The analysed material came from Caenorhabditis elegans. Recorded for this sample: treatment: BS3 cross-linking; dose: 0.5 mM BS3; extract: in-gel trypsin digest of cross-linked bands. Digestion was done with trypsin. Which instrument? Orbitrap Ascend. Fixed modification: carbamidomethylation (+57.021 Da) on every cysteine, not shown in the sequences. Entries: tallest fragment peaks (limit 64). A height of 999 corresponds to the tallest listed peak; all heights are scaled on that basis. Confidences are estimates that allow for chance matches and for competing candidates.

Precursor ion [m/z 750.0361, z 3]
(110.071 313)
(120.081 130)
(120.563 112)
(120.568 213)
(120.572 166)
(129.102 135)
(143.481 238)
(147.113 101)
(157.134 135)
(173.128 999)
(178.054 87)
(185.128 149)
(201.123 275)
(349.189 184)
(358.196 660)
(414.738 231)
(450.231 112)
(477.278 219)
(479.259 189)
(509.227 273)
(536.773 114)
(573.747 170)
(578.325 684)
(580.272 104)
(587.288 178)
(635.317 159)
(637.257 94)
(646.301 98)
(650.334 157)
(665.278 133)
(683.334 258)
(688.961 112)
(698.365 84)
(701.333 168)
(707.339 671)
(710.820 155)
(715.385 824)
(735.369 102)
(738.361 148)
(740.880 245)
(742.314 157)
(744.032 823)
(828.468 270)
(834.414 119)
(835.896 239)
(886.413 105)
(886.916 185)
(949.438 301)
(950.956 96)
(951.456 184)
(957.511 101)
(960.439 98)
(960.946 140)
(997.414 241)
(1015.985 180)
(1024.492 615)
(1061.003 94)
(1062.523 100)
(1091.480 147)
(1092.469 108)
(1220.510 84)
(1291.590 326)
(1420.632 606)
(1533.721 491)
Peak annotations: H immonium = 110.071, F immonium = 120.081, y1-H2O = 129.102, y1 = 147.113, a2 = 173.128, b2 = 201.123, y6-H2O 2+ = 349.189, y6 2+ = 358.196, y7 2+ = 414.738, y4 = 477.278, y8 2+ = 479.259, y9 2+ = 536.773, y5 = 578.325, b10-NH3 2+ = 580.272, b11 2+ = 646.301, y11 2+ = 650.334, y17 3+ = 683.334, b12 2+ = 710.820, y6 = 715.385, p-H2O 3+ = 744.032, y7 = 828.468, b7 = 834.414, b14 2+ = 835.896, b15 2+ = 886.413, b15 2+ M+1 = 886.916, b8 = 949.438, y16 2+ = 950.956, y16 2+ M+1 = 951.456, y8 = 957.511, y17-NH3 2+ = 1015.985, y17 2+ = 1024.492, b9 = 1062.523, b11 = 1291.590, b12 = 1420.632, b13 = 1533.721
Putative peptide: TVFQSRDDINDEIHTSSRK [confident]
Modified residues: none | Elemental formula: C93H150N30O35 | Precursor error: -0.7 ppm | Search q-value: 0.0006 | Protein: Condensin complex subunit capg-1 (capg-1, G5EFJ4) | Residues: 92-110 | Order taken from the database: T1-V2, Q4-D7, S16-R18